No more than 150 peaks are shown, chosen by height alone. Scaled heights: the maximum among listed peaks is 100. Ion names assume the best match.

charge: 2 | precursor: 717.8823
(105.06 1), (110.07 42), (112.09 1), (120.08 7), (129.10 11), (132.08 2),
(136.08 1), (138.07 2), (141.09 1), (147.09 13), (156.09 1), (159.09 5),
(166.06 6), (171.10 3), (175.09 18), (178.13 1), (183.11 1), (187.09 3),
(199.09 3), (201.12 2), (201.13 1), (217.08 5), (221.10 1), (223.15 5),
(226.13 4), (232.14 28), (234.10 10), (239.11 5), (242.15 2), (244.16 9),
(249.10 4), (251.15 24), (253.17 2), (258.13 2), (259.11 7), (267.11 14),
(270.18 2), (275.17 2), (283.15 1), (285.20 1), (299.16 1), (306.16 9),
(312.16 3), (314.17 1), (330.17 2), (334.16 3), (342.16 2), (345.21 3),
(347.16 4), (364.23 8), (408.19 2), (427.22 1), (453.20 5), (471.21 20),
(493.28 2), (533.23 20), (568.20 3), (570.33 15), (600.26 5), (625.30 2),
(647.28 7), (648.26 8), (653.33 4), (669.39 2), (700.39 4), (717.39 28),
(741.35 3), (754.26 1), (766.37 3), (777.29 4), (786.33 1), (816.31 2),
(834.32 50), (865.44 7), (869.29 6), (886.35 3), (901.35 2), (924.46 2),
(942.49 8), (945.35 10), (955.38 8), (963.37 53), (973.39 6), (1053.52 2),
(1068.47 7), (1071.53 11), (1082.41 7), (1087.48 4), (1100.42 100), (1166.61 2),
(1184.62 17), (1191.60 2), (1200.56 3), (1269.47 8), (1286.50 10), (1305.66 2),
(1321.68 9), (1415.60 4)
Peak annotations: 110.07 = imm. H | 251.15 = b2 | 1184.62 = y11 | 570.33 = y5 | 1071.53 = y10 | 1321.68 = y12 | 364.23 = b3 | 942.49 = y9 | 865.44 = b8 | 223.15 = a2 | 766.37 = b7 | 345.21 = y3 | 669.39 = y6 | 493.28 = b4 | 1053.52 = y10-H2O | 1166.61 = y11-H2O | 1191.60 = b11
Candidate: LHLEGSEVPQTPK (99%)
Elemental formula: C63H103N17O21; Monoisotopic mass: 1433.7514 Da; Cleavages seen: 8 of 12

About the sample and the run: Proteolytic enzyme: trypsin.